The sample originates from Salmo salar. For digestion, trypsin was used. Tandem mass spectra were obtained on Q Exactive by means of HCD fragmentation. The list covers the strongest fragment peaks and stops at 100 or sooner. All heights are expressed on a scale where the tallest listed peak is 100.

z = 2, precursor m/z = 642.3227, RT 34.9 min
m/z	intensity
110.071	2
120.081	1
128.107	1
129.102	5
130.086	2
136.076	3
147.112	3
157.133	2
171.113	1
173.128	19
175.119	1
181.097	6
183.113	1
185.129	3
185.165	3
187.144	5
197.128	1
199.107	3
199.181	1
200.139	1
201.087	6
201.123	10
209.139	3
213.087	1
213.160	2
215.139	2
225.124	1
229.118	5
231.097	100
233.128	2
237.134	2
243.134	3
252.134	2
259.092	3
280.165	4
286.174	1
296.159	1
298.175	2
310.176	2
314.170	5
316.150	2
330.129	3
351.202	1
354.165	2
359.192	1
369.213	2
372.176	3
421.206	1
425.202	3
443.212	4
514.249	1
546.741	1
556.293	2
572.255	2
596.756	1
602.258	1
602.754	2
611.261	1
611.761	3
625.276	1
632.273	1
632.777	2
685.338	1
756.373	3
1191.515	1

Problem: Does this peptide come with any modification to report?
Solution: Modifications to report: none.

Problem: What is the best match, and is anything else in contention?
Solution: LAEELEAPTVPD, probability 99%

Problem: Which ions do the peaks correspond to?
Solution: y_2+ = 231.097, int TV-CO = 173.128, int TV = 201.123, int AE = 201.087, int PT-H2O = 181.097, b_3+ = 314.170, b_4+ = 443.212, int PTV-H2O = 280.165, b_2+ = 185.129, int EL = 243.134, int PT = 199.107, int AEE = 330.129, int EE = 259.092, int EEL = 372.176, b_7+ = 756.373, b_4-H2O+ = 425.202, b_5+ = 556.293, int EEL-H2O = 354.165, int PTV = 298.175, int EL-CO = 215.139, int APTV = 369.213, a_2+ = 157.133, b_6+ = 685.338, a_3+ = 286.174, int TV-H2O = 183.113, y_2-H2O+ = 213.087, int EL-H2O = 225.124, b_3-H2O+ = 296.159, int VP = 197.128, int PT-CO = 171.113

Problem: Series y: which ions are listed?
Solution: y2.

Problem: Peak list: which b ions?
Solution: b2, b3, b4, b5, b6 and b7.